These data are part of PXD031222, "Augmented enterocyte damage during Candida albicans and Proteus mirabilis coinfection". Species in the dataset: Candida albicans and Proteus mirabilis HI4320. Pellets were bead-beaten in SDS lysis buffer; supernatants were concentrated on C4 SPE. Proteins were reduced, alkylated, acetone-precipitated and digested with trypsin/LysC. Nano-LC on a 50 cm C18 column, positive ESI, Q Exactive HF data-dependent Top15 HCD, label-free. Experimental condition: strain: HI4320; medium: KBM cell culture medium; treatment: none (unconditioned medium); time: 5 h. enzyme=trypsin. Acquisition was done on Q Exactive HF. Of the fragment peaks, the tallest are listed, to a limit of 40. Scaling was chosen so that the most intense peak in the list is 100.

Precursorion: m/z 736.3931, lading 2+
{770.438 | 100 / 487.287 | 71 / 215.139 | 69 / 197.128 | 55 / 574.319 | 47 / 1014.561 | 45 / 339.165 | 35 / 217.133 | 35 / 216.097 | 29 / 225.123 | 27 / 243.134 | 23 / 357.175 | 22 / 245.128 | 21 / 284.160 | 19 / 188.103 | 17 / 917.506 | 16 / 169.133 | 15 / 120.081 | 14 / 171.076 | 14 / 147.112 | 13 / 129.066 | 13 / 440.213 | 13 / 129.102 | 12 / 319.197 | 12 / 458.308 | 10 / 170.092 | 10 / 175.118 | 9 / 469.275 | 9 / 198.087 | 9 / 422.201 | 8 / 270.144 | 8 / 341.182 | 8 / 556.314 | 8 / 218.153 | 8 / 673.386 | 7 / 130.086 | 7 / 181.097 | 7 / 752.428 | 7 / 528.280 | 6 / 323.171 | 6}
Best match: EINTPFPVSPATAK (99%)
PTMs: none
Chemical formula: C67H106N16O21
Precursor error: -0.1 ppm
Matched intensity: 90%
Cleavages seen: 10 of 13
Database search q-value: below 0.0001
Neutral mass: 1470.772 Da
Peak labels: 147.112 (y1+), 319.197 (y3+), 487.287 (y5+), 574.319 (y6+), 673.386 (y7+), 770.438 (y8+), 917.506 (y9+), 1014.561 (y10+), 243.134 (b2+), 357.175 (b3+), 129.102 (y1-H2O+), 130.086 (y1-NH3+), 469.275 (y5-H2O+), 556.314 (y6-H2O+), 752.428 (y8-H2O+), 225.123 (b2-H2O+), 339.165 (b3-H2O+), 440.213 (b4-H2O+), 215.139 (a2+), 169.133 (int. PV-CO), 188.103 (int. NT-CO), 197.128 (int. PV), 198.087 (int. NT-H2O), 216.097 (int. NT), 217.133 (int. PF-CO), 245.128 (int. PF), 270.144 (int. PAT), 284.160 (int. PVS), 341.182 (int. PATA), 528.280 (int. PFPVS), 120.081 (imm F)